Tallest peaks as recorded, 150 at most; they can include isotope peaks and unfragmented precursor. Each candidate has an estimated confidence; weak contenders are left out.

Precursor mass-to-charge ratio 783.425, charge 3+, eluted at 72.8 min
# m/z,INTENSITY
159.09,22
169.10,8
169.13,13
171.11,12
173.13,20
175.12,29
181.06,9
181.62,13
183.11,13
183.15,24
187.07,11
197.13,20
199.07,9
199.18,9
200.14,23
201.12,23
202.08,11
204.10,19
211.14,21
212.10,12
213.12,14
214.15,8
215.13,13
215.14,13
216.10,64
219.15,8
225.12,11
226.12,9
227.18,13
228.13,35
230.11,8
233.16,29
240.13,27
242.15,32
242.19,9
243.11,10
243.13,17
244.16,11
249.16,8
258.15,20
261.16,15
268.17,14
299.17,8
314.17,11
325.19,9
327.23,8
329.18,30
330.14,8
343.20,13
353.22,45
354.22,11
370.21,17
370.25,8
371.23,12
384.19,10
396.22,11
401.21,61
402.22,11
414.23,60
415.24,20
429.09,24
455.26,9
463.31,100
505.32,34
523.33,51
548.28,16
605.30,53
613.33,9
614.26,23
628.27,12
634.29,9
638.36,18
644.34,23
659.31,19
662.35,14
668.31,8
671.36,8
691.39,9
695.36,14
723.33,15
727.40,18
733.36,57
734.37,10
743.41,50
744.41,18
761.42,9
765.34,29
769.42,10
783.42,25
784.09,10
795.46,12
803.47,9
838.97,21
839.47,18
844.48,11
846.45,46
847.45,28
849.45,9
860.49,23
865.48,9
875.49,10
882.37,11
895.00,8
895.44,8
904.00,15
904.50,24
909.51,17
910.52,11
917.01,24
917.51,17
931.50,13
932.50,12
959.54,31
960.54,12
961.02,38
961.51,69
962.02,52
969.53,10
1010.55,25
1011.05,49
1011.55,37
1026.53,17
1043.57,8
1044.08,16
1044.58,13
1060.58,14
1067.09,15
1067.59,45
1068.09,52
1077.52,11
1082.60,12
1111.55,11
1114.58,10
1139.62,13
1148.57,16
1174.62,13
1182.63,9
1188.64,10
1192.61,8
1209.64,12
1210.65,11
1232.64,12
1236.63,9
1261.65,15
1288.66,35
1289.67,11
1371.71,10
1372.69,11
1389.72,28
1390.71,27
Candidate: [Carbamidomethyl]-LSLFGSVVVTGGNTLLQGFPER - 0.85
Formula: C106H170N28O32; Calculated mass: 2347.2536 Da; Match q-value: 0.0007; From protein: Brahma associated protein 55kD (Bap55, Q7K012); Taxon: Drosophila melanogaster; Measured neutral mass: 2347.253 Da
What each peak is:
internal TGG 216.10
y3 401.21
y6 733.36
y5 605.30
b7-H2O 743.41
y7 846.45
b3-H2O 353.22
y12 1288.66
internal NTL 329.18
y1 175.12
y7 13C 847.45
b2-H2O 240.13
precursor^3 783.42
b6-H2O 644.34
b8 860.49
b2 258.15
b7-H2O 13C 744.41
y4 548.28
b6 662.35
y13^2 695.36
internal GSVV 343.20
y10 1174.62
b1 171.11
b3 371.23
y12 13C 1289.67
b3-H2O 13C 354.22
y3 13C 402.22
y6 13C 734.37
y3-NH3 384.19
b14-H2O 1371.71
b7 761.42
internal TGGN 330.14
internal LQG 299.17

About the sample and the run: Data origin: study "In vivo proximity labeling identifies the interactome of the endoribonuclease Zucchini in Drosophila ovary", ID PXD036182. organism=Drosophila melanogaster. Recorded for this sample: material: ovary; genotype: transgenic Zucchini-TurboID; treatment: bait: Zucchini-TurboID; extract: streptavidin-enriched biotinylated peptides. The digestion used trypsin. Data were collected with HCD fragmentation on Orbitrap Eclipse.